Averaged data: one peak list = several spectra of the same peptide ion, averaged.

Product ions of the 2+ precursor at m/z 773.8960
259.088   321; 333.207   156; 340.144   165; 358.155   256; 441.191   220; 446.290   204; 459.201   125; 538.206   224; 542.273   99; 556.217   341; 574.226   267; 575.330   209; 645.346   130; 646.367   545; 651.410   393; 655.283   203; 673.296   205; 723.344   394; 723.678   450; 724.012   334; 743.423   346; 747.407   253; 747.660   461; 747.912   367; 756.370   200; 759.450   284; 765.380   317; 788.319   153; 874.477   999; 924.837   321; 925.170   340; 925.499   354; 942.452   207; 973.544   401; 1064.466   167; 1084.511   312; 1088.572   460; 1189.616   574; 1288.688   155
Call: EEVTDVDIAEIVSK
Match confidence: 0.99
Mods: none
Chemical formula: C66H111N15O27
Calculated mass: 1545.7774 Da
Peaks accounted for:
259.088   321 (b2+); 333.207   156 (y3+); 340.144   165 (b3-H2O+); 358.155   256 (b3+); 441.191   220 (b4-H2O+); 446.290   204 (y4+); 459.201   125 (b4+); 538.206   224 (?); 542.273   99 (?); 556.217   341 (b5-H2O+); 574.226   267 (b5+); 575.330   209 (y5+); 645.346   130 (?); 646.367   545 (y6+); 651.410   393 (?); 655.283   203 (b6-H2O+); 673.296   205 (b6+); 723.344   394 (?); 723.678   450 (?); 724.012   334 (?); 743.423   346 (?); 747.407   253 (?); 747.660   461 (?); 747.912   367 (?); 756.370   200 (?); 759.450   284 (y7+); 765.380   317 (?); 788.319   153 (b7+); 874.477   999 (y8+); 924.837   321 (?); 925.170   340 (?); 925.499   354 (?); 942.452   207 (?); 973.544   401 (y9+); 1064.466   167 (?); 1084.511   312 (?); 1088.572   460 (y10+); 1189.616   574 (y11+); 1288.688   155 (y12+)

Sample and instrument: The analysed material came from Zea mays. Ion dissociation was performed by CID.